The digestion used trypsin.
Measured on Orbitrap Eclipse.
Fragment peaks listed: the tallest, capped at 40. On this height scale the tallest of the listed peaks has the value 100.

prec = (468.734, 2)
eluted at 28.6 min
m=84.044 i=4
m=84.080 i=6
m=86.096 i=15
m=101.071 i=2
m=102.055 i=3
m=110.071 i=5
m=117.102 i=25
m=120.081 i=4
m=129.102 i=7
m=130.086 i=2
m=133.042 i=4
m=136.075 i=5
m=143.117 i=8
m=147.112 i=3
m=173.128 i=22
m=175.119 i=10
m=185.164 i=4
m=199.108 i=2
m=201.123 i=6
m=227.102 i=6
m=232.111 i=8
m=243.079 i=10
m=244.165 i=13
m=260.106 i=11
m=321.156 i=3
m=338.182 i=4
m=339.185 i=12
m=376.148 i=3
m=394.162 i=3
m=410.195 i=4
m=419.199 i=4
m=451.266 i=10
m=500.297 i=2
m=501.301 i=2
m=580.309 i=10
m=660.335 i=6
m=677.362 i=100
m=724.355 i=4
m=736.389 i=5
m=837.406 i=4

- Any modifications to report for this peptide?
  Yes, namely carbamidomethylation on C2.

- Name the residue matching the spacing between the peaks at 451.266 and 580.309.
  gap=129.043; residue=glutamate (E); residue mass=129.043

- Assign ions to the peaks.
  {"175.119": "y1 +R", "338.182": "y2 +Y", "451.266": "y3 +L", "580.309": "y4 +E", "677.362": "y5 +P", "339.185": "y5^2", "419.199": "y6^2 +C[+57.0215]", "260.106": "b2 +VC[+57.0215]", "321.156": "y2-NH3", "660.335": "y5-NH3", "410.195": "y6-H2O^2", "232.111": "a2", "199.108": "PE-CO internal", "227.102": "PE internal", "84.044": "Imm-E-H2O", "86.096": "Imm-L/I", "102.055": "Imm-E", "133.042": "Imm-C(cam)", "136.075": "Imm-Y"}

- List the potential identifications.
  VC[+57.0215]PELYR (very high)

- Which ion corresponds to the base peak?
  At m/z 677.362 the ion is y5, which denotes the last 5 residues (PELYR), charge 1+.

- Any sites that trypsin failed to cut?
  It has none.